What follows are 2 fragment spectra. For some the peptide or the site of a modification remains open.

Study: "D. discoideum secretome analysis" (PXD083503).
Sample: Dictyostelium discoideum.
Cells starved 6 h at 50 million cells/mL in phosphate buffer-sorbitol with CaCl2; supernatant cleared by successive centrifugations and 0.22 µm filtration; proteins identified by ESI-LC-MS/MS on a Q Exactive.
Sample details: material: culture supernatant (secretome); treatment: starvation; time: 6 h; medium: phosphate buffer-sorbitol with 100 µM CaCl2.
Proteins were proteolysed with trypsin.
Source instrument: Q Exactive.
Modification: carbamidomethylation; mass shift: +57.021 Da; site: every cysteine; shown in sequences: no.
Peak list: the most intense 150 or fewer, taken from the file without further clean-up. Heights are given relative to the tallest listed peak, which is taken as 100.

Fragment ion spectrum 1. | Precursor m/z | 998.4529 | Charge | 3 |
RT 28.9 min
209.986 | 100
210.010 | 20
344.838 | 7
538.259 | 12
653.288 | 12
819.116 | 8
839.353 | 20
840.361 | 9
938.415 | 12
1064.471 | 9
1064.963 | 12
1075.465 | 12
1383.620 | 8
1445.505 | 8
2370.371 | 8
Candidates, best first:
#1 EVMGIAQHHDAVSGTEQQHVADDYAER, probability 60%
Assigned peaks:
538.259,y4+
653.288,y5+
839.353,y7+
840.361,y7+ isotope
938.415,y8+
1064.471,y19++
1075.465,y9+

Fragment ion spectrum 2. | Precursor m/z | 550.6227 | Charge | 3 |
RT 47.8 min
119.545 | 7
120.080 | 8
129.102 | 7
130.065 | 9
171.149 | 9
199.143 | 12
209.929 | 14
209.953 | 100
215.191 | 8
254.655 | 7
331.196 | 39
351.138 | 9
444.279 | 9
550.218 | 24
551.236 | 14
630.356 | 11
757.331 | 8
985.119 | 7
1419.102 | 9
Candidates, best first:
#1 VVFDTGSSNLWIPSK, probability 90%
Assigned peaks:
120.080,F immonium
129.102,y1-H2O+
171.149,a2+
199.143,b2+
331.196,y3+
444.279,y4+
630.356,y5+